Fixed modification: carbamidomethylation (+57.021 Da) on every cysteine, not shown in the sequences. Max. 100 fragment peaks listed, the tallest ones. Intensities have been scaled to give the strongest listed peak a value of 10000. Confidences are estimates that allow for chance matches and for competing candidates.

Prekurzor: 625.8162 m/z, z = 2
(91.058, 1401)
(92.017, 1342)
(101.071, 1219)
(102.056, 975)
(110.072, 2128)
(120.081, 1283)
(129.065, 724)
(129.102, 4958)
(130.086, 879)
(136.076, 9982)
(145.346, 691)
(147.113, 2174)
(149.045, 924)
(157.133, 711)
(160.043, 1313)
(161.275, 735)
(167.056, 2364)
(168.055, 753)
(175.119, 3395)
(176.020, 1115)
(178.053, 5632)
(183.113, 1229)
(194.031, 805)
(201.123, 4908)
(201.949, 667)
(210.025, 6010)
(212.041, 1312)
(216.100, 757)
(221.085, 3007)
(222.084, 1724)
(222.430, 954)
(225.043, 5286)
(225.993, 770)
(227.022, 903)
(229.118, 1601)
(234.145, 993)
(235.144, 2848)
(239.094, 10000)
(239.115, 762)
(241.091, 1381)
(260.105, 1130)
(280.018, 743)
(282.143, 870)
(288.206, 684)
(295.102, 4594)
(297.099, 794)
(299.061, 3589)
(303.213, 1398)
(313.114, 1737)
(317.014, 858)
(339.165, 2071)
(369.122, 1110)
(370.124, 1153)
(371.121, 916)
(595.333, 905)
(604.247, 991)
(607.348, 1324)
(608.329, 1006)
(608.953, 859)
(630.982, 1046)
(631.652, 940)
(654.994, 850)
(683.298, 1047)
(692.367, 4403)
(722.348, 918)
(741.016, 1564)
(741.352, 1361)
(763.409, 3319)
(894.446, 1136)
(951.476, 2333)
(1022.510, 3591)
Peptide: EVAGMAPYEKR, 99%
PTMs: none; Molecular formula: C54H87N15O17S; Calculated monoisotopic mass: 1249.6125 Da; Error: +4.3 ppm; Explained intensity: 29%; Backbone bonds with an ion: 7 of 10; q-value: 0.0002; Observed mass: 1249.618 Da
What each peak is: 136.08 -> imm(Y); 201.12 -> a2; 692.37 -> y5; 1022.51 -> y9; 175.12 -> y1; 763.41 -> y6; 951.48 -> y8; 339.17 -> b4-H2O; 229.12 -> b2; 303.21 -> y2; 894.45 -> y7; 260.11 -> internal-AGM; 102.06 -> a1; 282.14 -> b3-H2O

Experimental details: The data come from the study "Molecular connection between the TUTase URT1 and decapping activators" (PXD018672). Taxonomy: Arabidopsis thaliana. The proteins had been digested by trypsin.